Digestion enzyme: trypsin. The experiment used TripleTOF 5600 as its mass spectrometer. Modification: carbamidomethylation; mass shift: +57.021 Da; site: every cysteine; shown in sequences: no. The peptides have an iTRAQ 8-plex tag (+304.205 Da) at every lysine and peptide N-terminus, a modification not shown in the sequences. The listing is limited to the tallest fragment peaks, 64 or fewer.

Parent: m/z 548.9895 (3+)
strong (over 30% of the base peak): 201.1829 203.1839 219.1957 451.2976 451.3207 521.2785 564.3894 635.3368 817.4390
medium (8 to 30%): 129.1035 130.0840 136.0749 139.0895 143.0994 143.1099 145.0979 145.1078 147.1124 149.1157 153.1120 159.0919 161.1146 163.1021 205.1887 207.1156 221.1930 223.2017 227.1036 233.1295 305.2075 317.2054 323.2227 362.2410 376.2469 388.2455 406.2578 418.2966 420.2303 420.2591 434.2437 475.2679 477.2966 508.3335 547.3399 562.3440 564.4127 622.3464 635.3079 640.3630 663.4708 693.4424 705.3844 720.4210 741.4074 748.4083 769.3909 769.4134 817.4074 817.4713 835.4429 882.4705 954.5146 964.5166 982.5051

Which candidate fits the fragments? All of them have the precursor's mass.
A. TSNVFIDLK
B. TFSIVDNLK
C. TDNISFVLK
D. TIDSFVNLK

C
How many b and y ions match? 3 for A, 4 for B, 9 for C and 3 for D.

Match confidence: confident, 99%
Fragment assignments: 406.2578 b1 | 451.3207 y1 | 521.2785 b2 | 564.4127 y2 | 635.3368 b3 | 663.4708 y3 | 720.4210 a4 | 748.4083 b4 | 817.4390 b5-H2O | 835.4429 b5 | 954.5146 a6 | 964.5166 b6-H2O | 982.5051 b6